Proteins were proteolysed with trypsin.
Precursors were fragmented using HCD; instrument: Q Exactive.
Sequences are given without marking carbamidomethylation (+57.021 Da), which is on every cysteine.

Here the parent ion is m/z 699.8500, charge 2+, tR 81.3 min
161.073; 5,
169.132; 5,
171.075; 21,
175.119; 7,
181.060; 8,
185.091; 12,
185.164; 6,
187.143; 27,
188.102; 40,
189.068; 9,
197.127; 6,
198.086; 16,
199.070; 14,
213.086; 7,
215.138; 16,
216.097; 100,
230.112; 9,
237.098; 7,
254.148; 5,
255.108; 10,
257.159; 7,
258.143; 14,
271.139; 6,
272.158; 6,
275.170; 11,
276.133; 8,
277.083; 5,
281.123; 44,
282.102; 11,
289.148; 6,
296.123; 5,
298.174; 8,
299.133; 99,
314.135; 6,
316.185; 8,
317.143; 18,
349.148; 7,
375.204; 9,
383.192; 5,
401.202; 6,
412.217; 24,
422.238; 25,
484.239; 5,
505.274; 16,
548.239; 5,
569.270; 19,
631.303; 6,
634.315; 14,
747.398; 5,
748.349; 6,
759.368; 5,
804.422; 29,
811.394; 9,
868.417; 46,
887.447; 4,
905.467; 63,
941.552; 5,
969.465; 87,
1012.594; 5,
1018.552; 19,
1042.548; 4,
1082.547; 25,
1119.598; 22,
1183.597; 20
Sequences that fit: {"NTTITGLEM[Oxidation]FQK": "99%"}
Modifications: oxidation on M9 | Formula: C60H99N15O21S | Calculated monoisotopic mass: 1397.6861 Da | Precursor mass error: -0.4 ppm | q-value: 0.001 | Observed mass: 1397.685 Da | Order taken from the database: N1-T2, L7-E8, Q11-K12
Matched peaks:
y2	275.170
y3	422.238
y4	569.270
y6	811.394
y7	868.417
y8	969.465
y9	1082.547
y10	1183.597
b2	216.097
b3	317.143
y2-H2O	257.159
y2-NH3	258.143
y4-CH4SO	505.274
y6-CH4SO	747.398
y7-CH4SO	804.422
y8-CH4SO	905.467
y9-CH4SO	1018.552
y10-CH4SO	1119.598
y11-NH3^2+	634.315
b2-H2O	198.086
b2-NH3	199.070
b3-H2O	299.133
b4-H2O	412.217
a2	188.102
a3	289.148
internal TI-CO	187.143
internal TI-H2O	197.127
internal TI	215.138
internal ITG-H2O	254.148
internal ITG	272.158
internal FQ	276.133
internal EM[Oxidation]	277.083
internal TTI-H2O	298.174
internal TTI	316.185
internal TGLE	401.202